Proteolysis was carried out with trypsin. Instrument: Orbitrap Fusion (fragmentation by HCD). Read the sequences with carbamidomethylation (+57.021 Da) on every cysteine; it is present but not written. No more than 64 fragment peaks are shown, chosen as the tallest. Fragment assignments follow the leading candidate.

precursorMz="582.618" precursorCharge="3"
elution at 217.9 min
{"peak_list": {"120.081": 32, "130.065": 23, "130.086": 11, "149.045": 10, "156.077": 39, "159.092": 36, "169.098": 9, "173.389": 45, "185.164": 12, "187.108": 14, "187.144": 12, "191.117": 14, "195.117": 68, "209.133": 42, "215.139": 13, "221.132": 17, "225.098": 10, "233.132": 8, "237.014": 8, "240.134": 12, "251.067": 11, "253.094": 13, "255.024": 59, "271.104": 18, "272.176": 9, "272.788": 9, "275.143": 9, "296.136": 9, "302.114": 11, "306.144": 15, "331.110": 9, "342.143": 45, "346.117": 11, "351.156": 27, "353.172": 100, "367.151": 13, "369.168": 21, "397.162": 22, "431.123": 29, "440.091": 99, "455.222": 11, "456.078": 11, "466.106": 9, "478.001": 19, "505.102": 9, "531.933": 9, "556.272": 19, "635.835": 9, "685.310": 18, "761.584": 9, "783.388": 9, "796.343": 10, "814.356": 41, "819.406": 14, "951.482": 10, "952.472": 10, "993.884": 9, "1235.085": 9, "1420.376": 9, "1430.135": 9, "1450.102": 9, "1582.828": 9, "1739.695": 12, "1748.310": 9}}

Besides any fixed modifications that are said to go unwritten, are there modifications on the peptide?
Yes. What should be reported: formylation on S14.

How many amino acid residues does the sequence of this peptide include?
The peptide has 15 residues.

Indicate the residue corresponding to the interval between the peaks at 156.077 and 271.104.
The spacing of 115.027 matches serine (S) with formylation, whose residue mass is 115.027.

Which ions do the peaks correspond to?
y1 +H = 156.08, y2 +S(+27.99) = 271.10, y3 +A = 342.14, y4 +I = 455.22, y5 +T = 556.27, y6 +E = 685.31, y7 +E = 814.36, b2 +VS = 187.11, b7 = 819.41, y2-H2O = 253.09, y7-H2O = 796.34, b2-H2O = 169.10, b3-H2O = 240.13, int SAF = 306.14, imm. F = 120.08, imm. W = 159.09

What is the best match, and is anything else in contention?
VSAFIDWIEETIAS(+27.99)H
Confidence: 90%

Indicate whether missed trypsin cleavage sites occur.
No missed sites.

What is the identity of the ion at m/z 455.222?
It is y4 at m/z 455.222: the last 4 residues (IASH), charge 1+.

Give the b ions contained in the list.
b2 and b7.

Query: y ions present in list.
y1, y2, y3, y4, y5, y6 and y7.